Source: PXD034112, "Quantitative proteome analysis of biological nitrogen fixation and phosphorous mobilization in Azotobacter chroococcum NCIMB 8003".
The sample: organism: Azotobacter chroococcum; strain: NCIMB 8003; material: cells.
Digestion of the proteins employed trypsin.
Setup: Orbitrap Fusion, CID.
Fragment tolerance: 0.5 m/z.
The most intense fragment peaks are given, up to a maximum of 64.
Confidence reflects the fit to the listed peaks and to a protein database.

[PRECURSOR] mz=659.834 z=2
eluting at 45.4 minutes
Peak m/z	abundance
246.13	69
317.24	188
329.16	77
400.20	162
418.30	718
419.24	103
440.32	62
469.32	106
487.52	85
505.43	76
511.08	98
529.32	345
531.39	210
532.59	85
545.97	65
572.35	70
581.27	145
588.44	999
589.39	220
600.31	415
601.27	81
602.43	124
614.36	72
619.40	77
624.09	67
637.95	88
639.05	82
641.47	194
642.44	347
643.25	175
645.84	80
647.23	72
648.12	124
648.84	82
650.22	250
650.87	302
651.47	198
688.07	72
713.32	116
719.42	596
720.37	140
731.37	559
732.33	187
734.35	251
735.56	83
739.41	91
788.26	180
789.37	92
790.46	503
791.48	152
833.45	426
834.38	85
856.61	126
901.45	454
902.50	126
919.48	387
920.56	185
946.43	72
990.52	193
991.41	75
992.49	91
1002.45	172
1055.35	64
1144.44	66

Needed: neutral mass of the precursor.
1317.653 Da, found by subtracting 1.00728 from the m/z and multiplying the difference by 2.

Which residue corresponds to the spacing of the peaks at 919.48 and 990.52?
gap=71.04; residue=alanine (A); residue mass=71.04

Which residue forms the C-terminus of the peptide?
Arginine, written R.

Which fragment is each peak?
246.13 is y2 +AR; 317.24 is y3 +A; 418.30 is y4 +T; 531.39 is y5 +I; 588.44 is y6 +G; 719.42 is y7 +M; 790.46 is y8 +A; 919.48 is y9 +E; 990.52 is y10 +A; 329.16 is b4; 400.20 is b5 +A; 529.32 is b6 +E; 600.31 is b7 +A; 731.37 is b8 +M; 788.26 is b9 +G; 901.45 is b10 +I; 1002.45 is b11 +T; 1144.44 is b13 +AA; 713.32 is b8-18; 572.35 is a7; 650.87 is parent-18(2+); 419.24 is y4 M+1; 589.39 is y6 M+1; 601.27 is b7 M+1; 720.37 is y7 M+1; 732.33 is b8 M+1; 789.37 is b9 M+1; 791.48 is y8 M+1; 920.56 is y9 M+1; 991.41 is y10 M+1

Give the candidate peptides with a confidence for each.
AADAAEAMGITAAR
Est. probability: 99%

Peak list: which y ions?
y2, y3, y4, y5, y6, y7, y8, y9 and y10.

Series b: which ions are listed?
b4, b5, b6, b7, b8, b9, b10, b11 and b13.

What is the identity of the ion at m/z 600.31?
The ion at m/z 600.31 is b7, corresponding to the first 7 residues (AADAAEA), charge 1+.